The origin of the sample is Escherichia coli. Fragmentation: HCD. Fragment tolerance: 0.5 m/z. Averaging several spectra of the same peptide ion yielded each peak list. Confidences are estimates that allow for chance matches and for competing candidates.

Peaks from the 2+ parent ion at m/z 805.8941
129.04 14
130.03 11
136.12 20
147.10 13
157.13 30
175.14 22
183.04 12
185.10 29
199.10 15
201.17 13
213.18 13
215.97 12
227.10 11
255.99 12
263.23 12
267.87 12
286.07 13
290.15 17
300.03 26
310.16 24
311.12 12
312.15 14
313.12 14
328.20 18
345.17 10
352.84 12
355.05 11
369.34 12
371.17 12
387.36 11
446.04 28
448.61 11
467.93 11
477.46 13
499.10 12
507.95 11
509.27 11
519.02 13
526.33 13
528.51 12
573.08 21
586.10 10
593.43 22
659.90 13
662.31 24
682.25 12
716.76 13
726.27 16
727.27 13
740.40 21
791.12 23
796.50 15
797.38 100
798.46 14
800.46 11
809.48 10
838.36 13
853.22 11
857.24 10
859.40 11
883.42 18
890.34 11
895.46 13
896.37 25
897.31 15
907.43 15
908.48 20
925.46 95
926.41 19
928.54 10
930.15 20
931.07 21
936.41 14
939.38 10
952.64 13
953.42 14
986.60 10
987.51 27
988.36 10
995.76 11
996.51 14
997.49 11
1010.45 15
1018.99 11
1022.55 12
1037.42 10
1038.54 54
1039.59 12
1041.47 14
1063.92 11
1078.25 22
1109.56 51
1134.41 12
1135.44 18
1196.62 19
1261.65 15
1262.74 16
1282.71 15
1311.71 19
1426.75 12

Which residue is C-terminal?
Arginine (R)

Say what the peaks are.
a(2) or y(1)-H2O 157.13
y(1) 175.14
b(2) 185.10
y(2) 290.15
b(3) 300.03
y(3)-H2O 371.17
y(5) 593.43
y(6) 740.40
y(7) 797.38
y(7) M+1 798.46
y(8)-H2O 907.43
y(8) 925.46
y(8) M+1 926.41
y(9) 1038.54
y(9) M+1 1039.59
y(10) 1109.56
y(11) 1196.62
y(12) 1311.71
y(13) 1426.75

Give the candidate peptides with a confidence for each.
{"ALDDSALQGFFGVDR": "99%"}

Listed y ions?
y1, y2, y5, y6, y7, y8, y9, y10, y11, y12 and y13.

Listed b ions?
b2 and b3.